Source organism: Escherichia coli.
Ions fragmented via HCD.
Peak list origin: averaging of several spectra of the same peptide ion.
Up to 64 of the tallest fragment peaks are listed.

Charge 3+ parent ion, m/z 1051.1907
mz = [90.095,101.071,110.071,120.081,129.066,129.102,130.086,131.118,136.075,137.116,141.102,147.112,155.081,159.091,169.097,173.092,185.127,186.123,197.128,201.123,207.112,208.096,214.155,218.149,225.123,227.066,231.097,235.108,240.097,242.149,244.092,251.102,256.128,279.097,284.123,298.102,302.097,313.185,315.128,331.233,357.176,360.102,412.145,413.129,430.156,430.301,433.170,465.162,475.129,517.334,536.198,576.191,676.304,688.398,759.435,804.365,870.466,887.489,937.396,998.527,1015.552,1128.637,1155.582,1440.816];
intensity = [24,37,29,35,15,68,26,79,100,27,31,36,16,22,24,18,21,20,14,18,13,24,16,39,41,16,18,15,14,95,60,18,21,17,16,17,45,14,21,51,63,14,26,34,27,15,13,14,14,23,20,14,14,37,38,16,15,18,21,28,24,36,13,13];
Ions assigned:
147.112  y1 +K
218.149  y2 +A
331.233  y3 +L
430.301  y4 +V
517.334  y5 +S
688.398  y7 +GN
759.435  y8 +A
887.489  y9 +Q
1015.552  y10 +Q
1128.637  y11 +I
1440.816  y14 +AQI
242.149  b2 +IQ
357.176  b3 +D
129.102  y1-18
130.086  y1-17
201.123  y2-17
870.466  y9-17
998.527  y10-17
225.123  b2-17
214.155  a2
129.066  AG internal
155.081  AT-18 internal
173.092  AT internal
185.127  LA internal
207.112  YA-28 internal
231.097  TE internal
235.108  YA internal
244.092  QD internal
251.102  DY-28 internal
279.097  DY internal
302.097  DAD internal
313.185  AQI internal
315.128  QDA internal
430.156  QDAD internal
465.162  DADY internal
101.071  imm Q
136.075  imm Y
Best candidate: IQDADYATEVSNMSK(cm)AQIIQQAGNSVLAK
Assignment confidence: 90%
Theoretical neutral mass: 3150.5503 Da; Explained intensity: 66%; Bond coverage: 13 of 28; From protein: Flagellin (fliC, P04949); Location: 456-484; Stretches of unproven order: I1-Q2, A4-K15, A16-I18, G23-N24